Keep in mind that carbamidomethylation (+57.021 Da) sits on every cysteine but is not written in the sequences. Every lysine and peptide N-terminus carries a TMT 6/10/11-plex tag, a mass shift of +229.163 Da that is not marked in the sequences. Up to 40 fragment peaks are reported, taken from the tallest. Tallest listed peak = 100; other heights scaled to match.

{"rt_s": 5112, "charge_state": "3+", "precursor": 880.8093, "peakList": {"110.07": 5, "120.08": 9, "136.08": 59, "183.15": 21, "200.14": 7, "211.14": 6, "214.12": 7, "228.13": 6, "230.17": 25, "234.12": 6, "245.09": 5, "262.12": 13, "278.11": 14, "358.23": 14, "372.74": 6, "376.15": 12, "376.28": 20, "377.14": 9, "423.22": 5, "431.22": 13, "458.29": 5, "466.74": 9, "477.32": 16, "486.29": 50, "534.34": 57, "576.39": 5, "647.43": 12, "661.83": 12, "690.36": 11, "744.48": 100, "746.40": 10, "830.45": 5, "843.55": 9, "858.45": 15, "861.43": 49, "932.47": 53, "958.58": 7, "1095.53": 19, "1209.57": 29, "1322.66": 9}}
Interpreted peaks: 120.08 [Imm-F], 136.08 [Imm-Y], 183.15 [int. PI-CO], 200.14 [int. NL-CO], 211.14 [int. PI], 214.12 [int. VN], 228.13 [int. NL], 230.17 [cleaved tag], 234.12 [int. NF-CO], 262.12 [int. NF], 278.11 [int. YN], 358.23 [b1], 372.74 [y5^2], 376.15 [int. PYD], 376.28 [y1], 377.14 [int. NFD], 458.29 [a2], 477.32 [y2], 486.29 [b2], 534.34 [y3], 647.43 [y4], 744.48 [y5], 746.40 [b4], 843.55 [y6], 861.43 [b5], 932.47 [b6], 958.58 [y7], 1095.53 [b7], 1209.57 [b8], 1322.66 [b9]
Ranking:
- QQPYDAYNLVNFDVPIGTK (99%)
PTMs: only the fixed ones
Theoretical neutral mass: 2639.4001 Da
Precursor error: +2.3 ppm
Matched intensity: 89%
Cleavages seen: 15 of 18
Precursor neutral mass: 2639.406 Da

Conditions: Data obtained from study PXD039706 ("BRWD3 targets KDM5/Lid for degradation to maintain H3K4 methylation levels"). Organism: Drosophila melanogaster. Recorded for this sample: material: embryos; time: 18-24 h after egg laying; extract: anti-HA immunoprecipitation; mixed conditions: BRWD3-HA IP and Oregon-R control IP, 3 replicates each. Protease for the digest: trypsin. These are HCD spectra acquired on Orbitrap Fusion.